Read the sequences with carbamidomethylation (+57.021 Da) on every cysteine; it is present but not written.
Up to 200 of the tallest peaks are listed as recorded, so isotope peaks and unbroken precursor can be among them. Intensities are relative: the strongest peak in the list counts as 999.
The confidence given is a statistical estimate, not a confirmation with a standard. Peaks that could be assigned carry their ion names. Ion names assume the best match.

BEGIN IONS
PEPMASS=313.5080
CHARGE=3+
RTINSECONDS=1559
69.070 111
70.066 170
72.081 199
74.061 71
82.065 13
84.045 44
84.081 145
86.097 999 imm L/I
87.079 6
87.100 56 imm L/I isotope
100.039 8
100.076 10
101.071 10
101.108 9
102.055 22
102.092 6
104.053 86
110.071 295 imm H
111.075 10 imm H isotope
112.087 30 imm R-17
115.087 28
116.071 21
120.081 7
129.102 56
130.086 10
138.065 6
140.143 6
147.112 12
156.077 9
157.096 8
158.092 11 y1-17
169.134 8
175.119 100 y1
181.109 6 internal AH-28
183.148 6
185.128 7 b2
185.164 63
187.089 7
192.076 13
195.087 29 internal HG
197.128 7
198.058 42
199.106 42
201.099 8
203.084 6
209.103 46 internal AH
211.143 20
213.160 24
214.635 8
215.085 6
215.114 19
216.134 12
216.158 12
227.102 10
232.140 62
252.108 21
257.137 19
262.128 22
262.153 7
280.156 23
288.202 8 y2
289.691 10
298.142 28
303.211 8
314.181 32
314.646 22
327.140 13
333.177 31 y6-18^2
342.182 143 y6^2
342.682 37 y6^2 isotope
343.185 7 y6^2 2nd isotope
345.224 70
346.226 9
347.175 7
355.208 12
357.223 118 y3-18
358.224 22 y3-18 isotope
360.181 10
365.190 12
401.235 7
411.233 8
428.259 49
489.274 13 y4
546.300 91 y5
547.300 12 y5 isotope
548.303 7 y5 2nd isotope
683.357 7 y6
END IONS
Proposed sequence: IAAHGNSLR
Confidence: high, 95%
Molecular formula: C39H67N15O12
Precursor error: -7.6 ppm
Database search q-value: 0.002
Specificity: one end was not made by the enzyme
Order not shown by the fragments: I1-A2, N6-S7

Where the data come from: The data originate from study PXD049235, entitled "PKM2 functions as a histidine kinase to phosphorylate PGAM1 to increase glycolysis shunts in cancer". Sample source (organism): Homo sapiens. Sample conditions: strain: A549; material: cells; extract: PGAM1 immunoprecipitate, in-gel digest. Peptides were produced with trypsin as the protease. Instrument: Q Exactive HF, HCD.